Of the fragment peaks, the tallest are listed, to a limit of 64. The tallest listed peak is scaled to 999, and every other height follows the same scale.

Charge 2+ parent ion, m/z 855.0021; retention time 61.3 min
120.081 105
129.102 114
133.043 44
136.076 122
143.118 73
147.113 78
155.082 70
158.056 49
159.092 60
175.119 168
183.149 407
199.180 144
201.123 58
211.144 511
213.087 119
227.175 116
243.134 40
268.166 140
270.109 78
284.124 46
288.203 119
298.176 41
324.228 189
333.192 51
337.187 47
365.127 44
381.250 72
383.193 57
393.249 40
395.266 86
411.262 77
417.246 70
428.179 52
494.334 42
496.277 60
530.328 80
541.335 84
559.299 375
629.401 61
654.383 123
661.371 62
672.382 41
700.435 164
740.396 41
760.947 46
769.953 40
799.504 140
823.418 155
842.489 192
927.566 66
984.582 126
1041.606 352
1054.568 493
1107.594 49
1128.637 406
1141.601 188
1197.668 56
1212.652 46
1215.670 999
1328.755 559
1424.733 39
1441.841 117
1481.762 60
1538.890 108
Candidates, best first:
  AVPLLSSGGQVAVLELR	0.99
Modifications: none
Precursor mass error: +0.8 ppm
Source protein: Coronin-7 (CORO7, P57737)
Location: 512-528
Precursor neutral mass: 1707.990 Da
Residues the ladder does not order: A1-V2
Fragment annotation:
120.081 105 n/a
129.102 114 n/a
133.043 44 n/a
136.076 122 n/a
143.118 73 a2
147.113 78 n/a
155.082 70 n/a
158.056 49 n/a
159.092 60 n/a
175.119 168 y1
183.149 407 int. PL-CO
199.180 144 int. LL-CO
201.123 58 int. LS
211.144 511 int. PL
213.087 119 n/a
227.175 116 int. LL
243.134 40 int. LE
268.166 140 b3
270.109 78 n/a
284.124 46 n/a
288.203 119 y2
298.176 41 n/a
324.228 189 int. PLL
333.192 51 n/a
337.187 47 n/a
365.127 44 n/a
381.250 72 b4
383.193 57 n/a
393.249 40 n/a
395.266 86 n/a
411.262 77 int. PLLS
417.246 70 y3
428.179 52 n/a
494.334 42 b5
496.277 60 n/a
530.328 80 y4
541.335 84 n/a
559.299 375 n/a
629.401 61 y5
654.383 123 n/a
661.371 62 n/a
672.382 41 n/a
700.435 164 y6
740.396 41 n/a
760.947 46 y15-H2O++
769.953 40 y15++
799.504 140 y7
823.418 155 n/a
842.489 192 n/a
927.566 66 y8
984.582 126 y9
1041.606 352 y10
1054.568 493 n/a
1107.594 49 n/a
1128.637 406 y11
1141.601 188 n/a
1197.668 56 y12-H2O
1212.652 46 n/a
1215.670 999 y12
1328.755 559 y13
1424.733 39 n/a
1441.841 117 y14
1481.762 60 n/a
1538.890 108 y15

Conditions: The material is from Homo sapiens. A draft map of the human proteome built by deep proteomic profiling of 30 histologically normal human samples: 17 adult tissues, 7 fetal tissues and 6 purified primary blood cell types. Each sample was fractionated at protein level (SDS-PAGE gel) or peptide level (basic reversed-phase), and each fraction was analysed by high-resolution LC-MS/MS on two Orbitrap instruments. Fragmentation mode: HCD.